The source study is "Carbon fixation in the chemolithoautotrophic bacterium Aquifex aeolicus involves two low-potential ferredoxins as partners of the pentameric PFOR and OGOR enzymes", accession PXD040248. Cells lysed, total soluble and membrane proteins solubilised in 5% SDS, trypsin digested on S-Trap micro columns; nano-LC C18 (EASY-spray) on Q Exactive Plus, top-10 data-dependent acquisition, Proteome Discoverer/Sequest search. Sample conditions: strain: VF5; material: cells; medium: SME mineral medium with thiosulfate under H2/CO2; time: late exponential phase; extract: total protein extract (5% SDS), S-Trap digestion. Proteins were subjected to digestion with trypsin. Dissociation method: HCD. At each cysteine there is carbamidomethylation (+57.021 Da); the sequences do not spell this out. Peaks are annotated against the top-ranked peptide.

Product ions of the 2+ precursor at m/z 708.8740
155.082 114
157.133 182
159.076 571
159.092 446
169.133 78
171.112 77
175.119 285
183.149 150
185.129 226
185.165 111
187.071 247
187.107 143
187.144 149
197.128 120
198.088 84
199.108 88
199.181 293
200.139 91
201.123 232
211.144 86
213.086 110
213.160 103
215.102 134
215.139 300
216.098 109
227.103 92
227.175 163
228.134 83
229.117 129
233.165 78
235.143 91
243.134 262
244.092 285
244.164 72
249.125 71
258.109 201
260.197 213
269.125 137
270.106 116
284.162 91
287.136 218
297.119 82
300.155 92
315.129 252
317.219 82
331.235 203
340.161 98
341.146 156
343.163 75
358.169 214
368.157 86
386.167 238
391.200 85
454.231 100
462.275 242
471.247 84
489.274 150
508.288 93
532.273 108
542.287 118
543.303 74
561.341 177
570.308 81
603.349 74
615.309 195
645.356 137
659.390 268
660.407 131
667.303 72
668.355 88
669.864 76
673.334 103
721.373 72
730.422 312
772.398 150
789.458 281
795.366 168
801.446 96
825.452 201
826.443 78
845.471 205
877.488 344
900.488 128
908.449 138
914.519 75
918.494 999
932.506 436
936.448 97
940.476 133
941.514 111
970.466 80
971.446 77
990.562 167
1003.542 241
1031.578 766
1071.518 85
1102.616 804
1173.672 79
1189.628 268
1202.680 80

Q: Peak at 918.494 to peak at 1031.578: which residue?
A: For a gap of 113.084, the match is leucine or isoleucine (L/I), with residue mass 113.084.

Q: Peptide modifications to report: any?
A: Yes, modified as follows: deamidation on N3.

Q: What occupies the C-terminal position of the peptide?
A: K, lysine.

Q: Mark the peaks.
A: 260.20 is y2 +LK | 331.24 is y3 +A | 462.28 is y4 +M | 561.34 is y5 +V | 660.41 is y6 +V | 789.46 is y7 +E | 918.49 is y8 +E | 1031.58 is y9 +L | 1102.62 is y10 +A | 244.09 is b3 +AGN(deam) | 315.13 is b4 +A | 386.17 is b5 +A | 900.49 is y8-H2O | 543.30 is y10-NH3++ | 297.12 is b4-H2O | 368.16 is b5-H2O | 216.10 is a3 | 287.14 is a4 | 358.17 is a5 | 258.11 is int. N(deam)AA | 471.25 is int. LEEV

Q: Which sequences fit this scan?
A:
  AGN(deam)AALEEVVMALK	fairly high, 95%

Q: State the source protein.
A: 2-isopropylmalate synthase (leuA, O67862), residues 236 to 249.

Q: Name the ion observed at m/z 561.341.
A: m/z 561.341 represents y5, namely the last 5 residues (VMALK), charge 1+.